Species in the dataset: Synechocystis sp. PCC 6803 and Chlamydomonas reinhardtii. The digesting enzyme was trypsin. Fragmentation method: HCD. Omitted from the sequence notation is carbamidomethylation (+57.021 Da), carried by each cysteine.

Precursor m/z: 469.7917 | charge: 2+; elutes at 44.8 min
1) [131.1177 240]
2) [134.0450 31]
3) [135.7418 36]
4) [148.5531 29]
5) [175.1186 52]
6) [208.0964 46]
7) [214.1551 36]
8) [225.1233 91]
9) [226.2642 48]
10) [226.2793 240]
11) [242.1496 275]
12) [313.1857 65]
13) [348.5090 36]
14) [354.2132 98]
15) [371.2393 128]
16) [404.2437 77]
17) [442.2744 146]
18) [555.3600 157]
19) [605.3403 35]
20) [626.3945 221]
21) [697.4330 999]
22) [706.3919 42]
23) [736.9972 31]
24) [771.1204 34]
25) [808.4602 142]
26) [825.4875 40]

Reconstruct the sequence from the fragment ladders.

For the precursor at m/z 469.7917 in charge state 2+, the neutral mass is 937.569 Da.

y ions read from the C-terminal end; the starting point is water plus a proton (19.018):
y1 175.1186: +156.1008 = R
y3 371.2393: +196.1207 = a gap that fits P + V (order open)
y4 442.2744: +71.0351 = A
y5 555.3600: +113.0856 = L/I
y6 626.3945: +71.0345 = A
y7 697.4330: +71.0385 = A
y8 825.4875: +128.0545 = Q
MH+ minus the last y ion: 113.09 = L/I

b ladder, read from the N-terminal end, beginning with a proton (1.007):
b2 242.1496: +241.1423 = a gap that fits L/I + Q (order open)
b3 313.1857: +71.0361 = A

Result: LQAALA(196.1207 Da)R, incomplete where a mass is shown. Leu and Ile weigh the same, so both are written L.

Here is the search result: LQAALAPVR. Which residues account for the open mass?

PV weighs 196.121, for the gap of 196.1207.
The whole peptide comes to 937.571 Da, against 937.569 measured.

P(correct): 99%
Identified fragments: 175.1186 (y1), 214.1551 (a2), 225.1233 (b2-NH3), 242.1496 (b2), 313.1857 (b3), 354.2132 (y3-NH3), 371.2393 (y3), 442.2744 (y4), 555.3600 (y5), 626.3945 (y6), 697.4330 (y7), 808.4602 (y8-NH3), 825.4875 (y8)